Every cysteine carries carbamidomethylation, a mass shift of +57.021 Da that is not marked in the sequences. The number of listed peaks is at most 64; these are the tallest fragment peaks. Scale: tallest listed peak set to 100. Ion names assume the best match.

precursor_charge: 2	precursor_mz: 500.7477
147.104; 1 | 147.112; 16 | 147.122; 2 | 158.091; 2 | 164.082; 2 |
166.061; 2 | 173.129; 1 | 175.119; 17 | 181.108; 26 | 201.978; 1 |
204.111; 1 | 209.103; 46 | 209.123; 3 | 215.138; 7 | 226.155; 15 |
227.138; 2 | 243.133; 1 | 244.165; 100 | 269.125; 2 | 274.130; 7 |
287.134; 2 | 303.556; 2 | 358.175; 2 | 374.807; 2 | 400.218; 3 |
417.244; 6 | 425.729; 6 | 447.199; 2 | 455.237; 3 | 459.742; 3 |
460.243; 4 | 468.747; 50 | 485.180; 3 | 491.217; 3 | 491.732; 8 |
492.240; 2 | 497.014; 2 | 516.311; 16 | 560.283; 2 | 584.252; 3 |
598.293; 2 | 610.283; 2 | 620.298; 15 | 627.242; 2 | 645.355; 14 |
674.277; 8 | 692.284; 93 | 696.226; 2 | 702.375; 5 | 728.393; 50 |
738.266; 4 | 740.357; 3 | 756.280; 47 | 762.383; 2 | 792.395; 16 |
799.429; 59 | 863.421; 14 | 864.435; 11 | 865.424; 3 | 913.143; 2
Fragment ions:
175.12: y1 +R
417.24: y3 +LE
516.31: y4 +V
645.36: y5 +E
792.40: y6 +M[Oxidation]
863.42: y7 +A
209.10: b2 +HA
485.18: b4 +M[Oxidation]E
584.25: b5 +V
158.09: y1-NH3
287.13: y2-NH3
400.22: y3-NH3
728.39: y6-CH4SO
799.43: y7-CH4SO
181.11: a2
468.75: p-CH4SO(2+)
Leading candidate: HAM[Oxidation]EVLER
Match probability: 99%
Share of listed intensity explained: 45%
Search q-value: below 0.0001
Source protein: Mannose-1-phosphate guanyltransferase (Bd1685, Q6MME9)
Location: 17-24

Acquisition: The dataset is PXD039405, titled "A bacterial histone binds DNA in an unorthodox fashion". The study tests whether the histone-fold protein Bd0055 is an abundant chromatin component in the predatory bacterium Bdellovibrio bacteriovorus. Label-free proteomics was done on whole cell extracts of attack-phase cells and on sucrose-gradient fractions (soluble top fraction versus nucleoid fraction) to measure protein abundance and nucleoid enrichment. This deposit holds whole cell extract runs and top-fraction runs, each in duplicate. Experimental condition: organism: Bdellovibrio bacteriovorus; material: cells; extract: whole cell extract; method: Q Exactive, HCD, 120 min gradient. Enzymatic digestion was performed using trypsin. The spectra were recorded with HCD fragmentation.